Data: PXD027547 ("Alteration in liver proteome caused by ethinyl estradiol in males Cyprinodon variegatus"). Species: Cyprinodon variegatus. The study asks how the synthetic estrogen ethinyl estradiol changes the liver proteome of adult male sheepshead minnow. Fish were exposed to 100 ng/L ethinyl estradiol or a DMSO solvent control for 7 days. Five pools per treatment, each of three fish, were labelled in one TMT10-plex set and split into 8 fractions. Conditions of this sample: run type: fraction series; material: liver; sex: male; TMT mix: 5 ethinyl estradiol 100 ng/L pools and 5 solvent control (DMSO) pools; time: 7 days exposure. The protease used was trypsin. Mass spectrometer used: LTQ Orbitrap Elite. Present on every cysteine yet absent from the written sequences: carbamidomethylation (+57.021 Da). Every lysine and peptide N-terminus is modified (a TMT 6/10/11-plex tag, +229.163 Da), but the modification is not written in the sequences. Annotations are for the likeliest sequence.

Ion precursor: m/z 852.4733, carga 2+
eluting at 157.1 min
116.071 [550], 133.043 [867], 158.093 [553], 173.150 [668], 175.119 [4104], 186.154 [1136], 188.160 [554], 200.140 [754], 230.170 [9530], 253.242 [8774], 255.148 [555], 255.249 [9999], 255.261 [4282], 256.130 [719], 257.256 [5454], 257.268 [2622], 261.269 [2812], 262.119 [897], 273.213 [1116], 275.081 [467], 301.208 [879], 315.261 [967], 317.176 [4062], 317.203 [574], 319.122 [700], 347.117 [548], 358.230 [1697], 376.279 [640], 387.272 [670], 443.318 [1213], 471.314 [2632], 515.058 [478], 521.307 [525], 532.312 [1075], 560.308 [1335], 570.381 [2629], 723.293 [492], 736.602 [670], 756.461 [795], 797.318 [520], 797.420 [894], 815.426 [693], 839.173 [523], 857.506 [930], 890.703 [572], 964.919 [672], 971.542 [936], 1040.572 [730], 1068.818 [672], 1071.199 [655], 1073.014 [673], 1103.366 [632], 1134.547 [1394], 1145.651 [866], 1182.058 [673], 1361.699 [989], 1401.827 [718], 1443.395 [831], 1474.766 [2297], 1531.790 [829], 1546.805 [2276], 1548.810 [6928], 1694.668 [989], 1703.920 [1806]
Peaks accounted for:
175.119 y1 +R
387.272 y3 +LV
1134.547 y8
301.208 b1 +A
358.230 b2 +G
471.314 b3 +L
570.381 b4 +V
756.461 b5 +W
857.506 b6 +T
971.542 b7 +N
158.093 y1-NH3
273.213 a1
443.318 a3
1703.920 precursor
133.043 imm(C(cam))
230.170 intact tag
Peptide call: AGLVWTNCWLVR, probability 90%
Modifications: only the fixed ones; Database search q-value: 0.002; Species: Cyprinodon variegatus; Termini: one end was not made by the enzyme; Order taken from the database: C8-W9, L10-V11